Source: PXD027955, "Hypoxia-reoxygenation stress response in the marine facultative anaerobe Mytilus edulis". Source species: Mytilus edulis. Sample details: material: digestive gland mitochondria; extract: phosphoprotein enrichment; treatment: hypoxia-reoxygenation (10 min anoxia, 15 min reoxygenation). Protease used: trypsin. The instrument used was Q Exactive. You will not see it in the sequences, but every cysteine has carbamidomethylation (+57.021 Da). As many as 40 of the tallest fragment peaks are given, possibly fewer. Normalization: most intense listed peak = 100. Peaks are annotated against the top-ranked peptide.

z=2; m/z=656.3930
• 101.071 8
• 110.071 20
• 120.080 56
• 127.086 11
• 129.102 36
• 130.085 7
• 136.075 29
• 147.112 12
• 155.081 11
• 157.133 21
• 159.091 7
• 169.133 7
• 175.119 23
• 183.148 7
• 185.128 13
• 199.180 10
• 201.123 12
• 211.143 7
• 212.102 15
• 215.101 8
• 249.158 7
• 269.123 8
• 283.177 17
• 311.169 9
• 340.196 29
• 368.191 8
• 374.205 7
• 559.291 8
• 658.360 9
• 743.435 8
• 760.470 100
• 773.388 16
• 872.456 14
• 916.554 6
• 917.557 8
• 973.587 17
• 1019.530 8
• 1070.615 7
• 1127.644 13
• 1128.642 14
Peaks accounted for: 760.470 y(6); 136.075 immonium Y; 175.119 y(1); 157.133 a(2); 973.587 y(9); 212.102 int. GPG; 1128.642 y(11)+i; 185.128 b(2); 1127.644 y(11); 311.169 int. PGGV; 269.123 int. GPGG; 743.435 y(6)-NH3; 1070.615 y(10); 374.205 int. PLY; 916.554 y(8)
Best match: ALGPGGVPLYLVR (confidence 99%)
Modifications: none
Molecular formula: C62H102N16O15
Calculated mass: 1310.7711 Da
Precursor error: +0.3 ppm
Share of listed intensity explained: 46%
Backbone bonds with an ion: 6 of 12
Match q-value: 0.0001
Source protein: long-chain-fatty-acid--CoA ligase (MEDL_45901, A0A8S3TID8)
Protein's organism: Mytilus edulis
Observed mass: 1310.771 Da